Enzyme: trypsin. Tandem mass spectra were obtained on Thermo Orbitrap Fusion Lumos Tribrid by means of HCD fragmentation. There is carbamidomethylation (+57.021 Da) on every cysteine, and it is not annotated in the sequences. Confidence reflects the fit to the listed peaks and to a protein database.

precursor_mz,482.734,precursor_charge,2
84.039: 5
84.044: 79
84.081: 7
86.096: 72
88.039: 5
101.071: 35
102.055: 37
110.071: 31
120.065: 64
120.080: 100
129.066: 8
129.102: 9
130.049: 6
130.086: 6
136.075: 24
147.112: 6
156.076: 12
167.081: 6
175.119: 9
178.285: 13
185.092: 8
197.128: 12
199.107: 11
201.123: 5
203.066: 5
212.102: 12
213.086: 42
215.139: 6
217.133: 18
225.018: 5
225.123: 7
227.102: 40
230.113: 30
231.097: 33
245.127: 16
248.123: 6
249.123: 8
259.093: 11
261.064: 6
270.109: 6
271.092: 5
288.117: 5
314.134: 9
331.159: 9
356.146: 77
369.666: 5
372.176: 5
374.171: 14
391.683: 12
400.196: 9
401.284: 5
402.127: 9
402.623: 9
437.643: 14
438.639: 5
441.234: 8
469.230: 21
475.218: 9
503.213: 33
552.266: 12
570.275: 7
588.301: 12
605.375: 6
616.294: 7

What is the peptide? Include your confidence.
FPEELTQT
Posterior probability: 99%
Competing matches: none close

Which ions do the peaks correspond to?
E-H2O immonium 84.04, L/I immonium 86.10, Q immonium 101.07, y1-H2O 102.06, y1 120.07, F immonium 120.08, a2 217.13, y2-H2O 230.11, y2-NH3 231.10, b2 245.13, y2 248.12, y3-H2O 331.16, internal-PEE 356.15, internal-EEL 372.18, b3 374.17, internal-PEEL 469.23, a4 475.22, b4 503.21, internal-PEELT 570.28, a5 588.30, b5 616.29

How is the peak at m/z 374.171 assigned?
m/z 374.171: b3, the first 3 residues (FPE), charge 1+.

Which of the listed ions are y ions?
y1 and y2.